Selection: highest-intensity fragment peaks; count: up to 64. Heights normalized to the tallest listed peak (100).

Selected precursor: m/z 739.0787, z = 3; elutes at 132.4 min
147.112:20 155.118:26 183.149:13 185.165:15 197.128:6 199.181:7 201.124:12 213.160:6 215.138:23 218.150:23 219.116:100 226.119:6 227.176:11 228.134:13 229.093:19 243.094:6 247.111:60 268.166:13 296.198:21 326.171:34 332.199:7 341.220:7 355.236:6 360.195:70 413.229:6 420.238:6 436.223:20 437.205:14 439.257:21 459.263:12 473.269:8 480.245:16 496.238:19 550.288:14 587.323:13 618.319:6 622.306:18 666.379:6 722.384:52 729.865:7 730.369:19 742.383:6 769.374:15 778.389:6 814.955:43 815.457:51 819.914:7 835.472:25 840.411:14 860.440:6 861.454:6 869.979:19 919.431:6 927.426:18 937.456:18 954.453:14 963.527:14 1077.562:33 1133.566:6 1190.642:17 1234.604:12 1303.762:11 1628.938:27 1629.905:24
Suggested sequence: M[+15.9949]VIVQPLDLLNQIGK[+57.0215]FDAK
Confidence in the match: 0.75
Peak labels: 147.11 y1; 185.17 int VI-28; 199.18 int LL-28; 201.12 y2-17; 213.16 int VI; 218.15 y2; 219.12 a2; 226.12 int QP; 227.18 int LL; 228.13 int VQ; 247.11 b2; 296.20 b3-64; 326.17 int PLD; 332.20 a3; 341.22 int IVQ; 360.20 b3; 439.26 int PLDL; 459.26 b4; 480.25 y4; 587.32 b5; 666.38 int PLDLLN; 722.38 y6; 814.96 y14^2; 815.46 y14^2 M+1; 835.47 y7; 869.98 y15-18^2; 963.53 y8; 1077.56 y9; 1190.64 y10

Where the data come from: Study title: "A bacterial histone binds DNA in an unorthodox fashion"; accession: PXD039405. Proteins were subjected to digestion with trypsin. Ion dissociation was performed by HCD.